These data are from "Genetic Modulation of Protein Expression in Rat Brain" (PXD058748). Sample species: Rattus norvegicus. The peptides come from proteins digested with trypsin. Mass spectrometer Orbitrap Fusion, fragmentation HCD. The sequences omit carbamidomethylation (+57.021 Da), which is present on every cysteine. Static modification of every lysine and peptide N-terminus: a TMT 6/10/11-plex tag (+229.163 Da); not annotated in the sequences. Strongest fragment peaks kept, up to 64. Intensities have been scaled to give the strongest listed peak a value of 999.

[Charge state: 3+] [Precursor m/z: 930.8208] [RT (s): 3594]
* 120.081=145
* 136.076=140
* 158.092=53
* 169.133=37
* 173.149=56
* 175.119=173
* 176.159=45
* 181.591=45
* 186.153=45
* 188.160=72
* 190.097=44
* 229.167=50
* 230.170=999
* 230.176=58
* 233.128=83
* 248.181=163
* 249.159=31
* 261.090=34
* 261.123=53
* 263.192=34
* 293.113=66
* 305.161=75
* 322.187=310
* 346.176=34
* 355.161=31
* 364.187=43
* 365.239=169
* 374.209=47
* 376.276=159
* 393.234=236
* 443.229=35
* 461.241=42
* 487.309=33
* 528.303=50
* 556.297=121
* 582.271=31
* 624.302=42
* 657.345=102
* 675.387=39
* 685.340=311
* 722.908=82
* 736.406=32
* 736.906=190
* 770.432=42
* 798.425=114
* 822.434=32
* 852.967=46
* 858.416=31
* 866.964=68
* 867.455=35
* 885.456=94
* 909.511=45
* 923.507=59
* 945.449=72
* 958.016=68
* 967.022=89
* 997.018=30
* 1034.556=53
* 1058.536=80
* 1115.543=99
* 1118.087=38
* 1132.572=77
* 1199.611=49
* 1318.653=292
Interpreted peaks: 175.119 y1; 322.187 y2; 582.271 y4; 858.416 y6; 945.449 y7; 1058.536 y8; 1318.653 y10; 997.018 y14²⁺; 1118.087 y16²⁺; 1199.611 y17²⁺; 393.234 b1; 556.297 b2; 685.340 b3; 798.425 b4; 885.456 b5; 1115.543 b7; 736.906 b8²⁺; 866.964 b10²⁺; 923.507 b11²⁺; 967.022 b12²⁺; 158.092 y1-NH3; 305.161 y2-NH3; 958.016 b12-H2O²⁺; 365.239 a1; 528.303 a2; 657.345 a3; 770.432 a4; 233.128 internal PY-CO; 261.090 internal ME; 261.123 internal PY; 293.113 internal YE; 346.176 internal YLS-H2O; 364.187 internal YLS; 374.209 internal PYL; 461.241 internal PYLS; 487.309 internal EK; 624.302 internal PYLSY; 675.387 internal STEK; 120.081 imm. F; 136.076 imm. Y; 230.170 whole tag
Peptide: YYEISTEKPYLSYLMEFR - confident, 99%
Modifications: only the fixed ones | Molecular formula: C126[13C]8H198N24[15N]2O36S | Calculated monoisotopic mass: 2789.4392 Da | Precursor mass error: +0.5 ppm | From protein: Coronin (Coro2b, F1LMV9) | Protein's organism: Rattus norvegicus